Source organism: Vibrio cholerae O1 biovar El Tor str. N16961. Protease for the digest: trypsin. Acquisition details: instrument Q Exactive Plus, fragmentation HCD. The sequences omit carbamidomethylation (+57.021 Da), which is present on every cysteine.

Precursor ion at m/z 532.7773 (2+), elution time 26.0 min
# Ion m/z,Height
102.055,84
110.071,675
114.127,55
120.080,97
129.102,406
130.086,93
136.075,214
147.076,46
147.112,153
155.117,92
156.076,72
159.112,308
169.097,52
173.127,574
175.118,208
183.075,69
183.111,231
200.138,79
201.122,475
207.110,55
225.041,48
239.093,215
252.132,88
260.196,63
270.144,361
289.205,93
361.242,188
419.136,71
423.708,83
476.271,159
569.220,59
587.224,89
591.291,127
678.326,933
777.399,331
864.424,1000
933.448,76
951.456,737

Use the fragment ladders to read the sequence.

At charge 2+, a precursor m/z of 532.7773 gives a neutral mass of 1063.540 Da.

y ladder (C-terminus first), start = water + proton (19.018):
y1 147.112: +128.094 = K
y2 260.196: +113.084 = L/I
y3 361.242: +101.046 = T
y4 476.271: +115.029 = D
y5 591.291: +115.020 = D
y6 678.326: +87.035 = S
y7 777.399: +99.073 = V
y8 864.424: +87.025 = S
y9 951.456: +87.032 = S
The last y ion falls 113.09 short of MH+, which corresponds to L/I

Calculated mass 1063.540 Da; matched peptide LSSVSDDTIK. The steps do not tell L from I, so the letters chosen there are not shown by the ladders.

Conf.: confident
Assigned peaks:
m/z 129.102: y1-H2O
m/z 130.086: y1-NH3
m/z 147.112: y1
m/z 173.127: a2
m/z 183.111: b2-H2O
m/z 201.122: b2
m/z 260.196: y2
m/z 270.144: b3-H2O
m/z 361.242: y3
m/z 419.136: SDDT internal
m/z 423.708: y8-H2O²⁺
m/z 476.271: y4
m/z 591.291: y5
m/z 678.326: y6
m/z 777.399: y7
m/z 864.424: y8
m/z 933.448: y9-H2O
m/z 951.456: y9